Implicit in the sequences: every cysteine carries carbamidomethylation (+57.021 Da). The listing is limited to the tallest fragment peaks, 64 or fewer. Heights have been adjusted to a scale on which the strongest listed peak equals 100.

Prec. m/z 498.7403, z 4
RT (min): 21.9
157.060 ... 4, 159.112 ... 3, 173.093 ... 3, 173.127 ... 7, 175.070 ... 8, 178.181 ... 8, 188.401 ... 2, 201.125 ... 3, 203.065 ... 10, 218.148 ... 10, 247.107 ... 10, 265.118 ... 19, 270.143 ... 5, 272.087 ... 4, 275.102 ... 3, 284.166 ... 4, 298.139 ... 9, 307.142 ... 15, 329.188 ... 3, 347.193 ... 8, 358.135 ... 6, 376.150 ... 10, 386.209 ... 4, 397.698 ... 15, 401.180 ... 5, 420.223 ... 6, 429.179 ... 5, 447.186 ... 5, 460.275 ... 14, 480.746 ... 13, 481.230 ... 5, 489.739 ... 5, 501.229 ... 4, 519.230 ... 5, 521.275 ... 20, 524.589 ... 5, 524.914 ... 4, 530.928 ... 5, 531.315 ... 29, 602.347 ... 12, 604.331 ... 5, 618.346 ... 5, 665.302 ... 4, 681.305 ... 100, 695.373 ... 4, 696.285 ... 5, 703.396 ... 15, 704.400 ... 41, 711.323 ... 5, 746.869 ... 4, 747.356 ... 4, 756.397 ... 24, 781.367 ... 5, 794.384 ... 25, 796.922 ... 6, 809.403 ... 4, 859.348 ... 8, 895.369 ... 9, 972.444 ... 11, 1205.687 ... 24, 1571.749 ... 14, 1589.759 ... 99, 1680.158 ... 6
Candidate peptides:
- LSSDPAAQHIYICDHHK (highly likely, 90%)
Modifications: only the fixed ones | Elemental formula: C86H130N26O27S | Calculated monoisotopic mass: 1990.9319 Da | Precursor error: +0.1 ppm | Bond coverage: 6 of 16 | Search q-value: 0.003 | Protein match: Histone deacetylase complex subunit SAP30 homolog (Sap30, Q9VXB3) | Protein positions: 53-69 | Species: Drosophila melanogaster | Observed mass: 1990.932 Da
Peaks accounted for:
ion	m/z
a2	173.127
b2	201.125
b3-H2O	270.143
y2	284.166
y4-NH3	519.230
y5	696.285
y12++	746.869
y7	972.444
y13-H2O	1571.749
y13	1589.759
Another precursor seems to contribute: EYTAAIEAK (2+, m/z 498.26): y3 347.193, y4 460.275, y5 531.315, y7 703.396

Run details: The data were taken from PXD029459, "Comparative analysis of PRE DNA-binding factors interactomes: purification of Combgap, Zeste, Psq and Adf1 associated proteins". The sample comes from Drosophila melanogaster. Sample details: strain: S2 cells; material: nuclear extract; extract: immunoprecipitation eluate. Digest: trypsin. Recorded on Orbitrap Fusion Lumos.